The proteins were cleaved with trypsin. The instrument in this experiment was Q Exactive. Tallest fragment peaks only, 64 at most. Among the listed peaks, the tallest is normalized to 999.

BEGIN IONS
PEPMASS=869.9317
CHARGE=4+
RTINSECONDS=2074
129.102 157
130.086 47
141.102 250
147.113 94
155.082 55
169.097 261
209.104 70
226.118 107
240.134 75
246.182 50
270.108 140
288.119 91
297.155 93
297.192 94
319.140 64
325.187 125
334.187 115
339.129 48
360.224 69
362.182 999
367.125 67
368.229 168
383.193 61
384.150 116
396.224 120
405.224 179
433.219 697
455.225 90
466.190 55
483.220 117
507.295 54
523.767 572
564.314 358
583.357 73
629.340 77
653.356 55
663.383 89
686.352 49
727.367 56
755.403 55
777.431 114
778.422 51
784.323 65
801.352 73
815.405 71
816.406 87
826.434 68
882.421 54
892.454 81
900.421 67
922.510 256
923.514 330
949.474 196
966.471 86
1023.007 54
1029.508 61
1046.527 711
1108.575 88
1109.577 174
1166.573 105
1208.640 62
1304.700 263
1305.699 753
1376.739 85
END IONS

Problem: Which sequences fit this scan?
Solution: APAGVTTEVKSVEMHHEQLTEGVPGDNVGFNVK [99%]

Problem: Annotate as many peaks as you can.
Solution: y1-H2O (129.102) | y1-NH3 (130.086) | a2 (141.102) | y1 (147.113) | b2 (169.097) | internal-PAG (226.118) | b3 (240.134) | y2 (246.182) | internal-PGD (270.108) | internal-TEG (288.119) | b4 (297.155) | internal-GFN (319.140) | internal-PAGV (325.187) | y3 (360.224) | a5 (368.229) | internal-EGVP (383.193) | internal-PGDN (384.150) | b5 (396.224) | internal-PGDNV (483.220) | y4 (507.295) | y10 2+ (523.767) | y5 (564.314) | y6 (663.383) | b8 (727.367) | y7 (777.431) | b9 (826.434) | y8 (892.454) | y9 (949.474) | b18 2+ (966.471) | b19 2+ (1023.007) | y10-NH3 (1029.508) | y10 (1046.527) | b22 2+ (1166.573)